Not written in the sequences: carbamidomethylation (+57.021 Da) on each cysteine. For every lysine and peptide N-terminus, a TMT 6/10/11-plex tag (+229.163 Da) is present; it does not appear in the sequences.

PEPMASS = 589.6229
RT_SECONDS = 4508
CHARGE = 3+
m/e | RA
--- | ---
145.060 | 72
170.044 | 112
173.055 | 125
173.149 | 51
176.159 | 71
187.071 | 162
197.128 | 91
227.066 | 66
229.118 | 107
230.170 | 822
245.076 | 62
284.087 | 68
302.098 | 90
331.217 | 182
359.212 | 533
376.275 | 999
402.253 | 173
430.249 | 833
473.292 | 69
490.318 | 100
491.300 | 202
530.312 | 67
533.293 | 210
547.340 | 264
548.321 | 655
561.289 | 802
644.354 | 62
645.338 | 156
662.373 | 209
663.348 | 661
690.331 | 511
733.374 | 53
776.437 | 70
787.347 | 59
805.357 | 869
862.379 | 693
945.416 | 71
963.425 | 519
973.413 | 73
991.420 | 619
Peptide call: EAMEDGEIDGN(+0.98)K, 95%
Formula: C67[13C]8H121N15[15N]2O29S; Calculated mass: 1765.8446 Da; Precursor error: +1.3 ppm; Explained intensity: 91%; Protein match: Nucleolin (NCL, P19338); Protein positions: 628-639
Fragment assignments:
y1+	376.275
y2+	491.300
y3+	548.321
y4+	663.348
y5+	776.437
b1+	359.212
b2+	430.249
b3+	561.289
b4+	690.331
b5+	805.357
b6+	862.379
b7+	991.420
y2-H2O+	473.292
y3-H2O+	530.312
y4-H2O+	645.338
b5-H2O+	787.347
b7-H2O+	973.413
a1+	331.217
a2+	402.253
a3+	533.293
a7+	963.425
internal DG-CO	145.060
internal DG	173.055
internal GE	187.071
internal ED-H2O	227.066
internal ID	229.118
internal ED	245.076
internal EDG-H2O	284.087
internal EDG	302.098
cleaved tag	230.170

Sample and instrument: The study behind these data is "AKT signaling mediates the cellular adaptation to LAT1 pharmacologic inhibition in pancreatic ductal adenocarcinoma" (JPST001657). The sample derives from Homo sapiens. Sample details: strain: MIA PaCa-2; material: cells. Peptides were generated by digestion with trypsin. Tandem mass spectra were obtained on Q Exactive.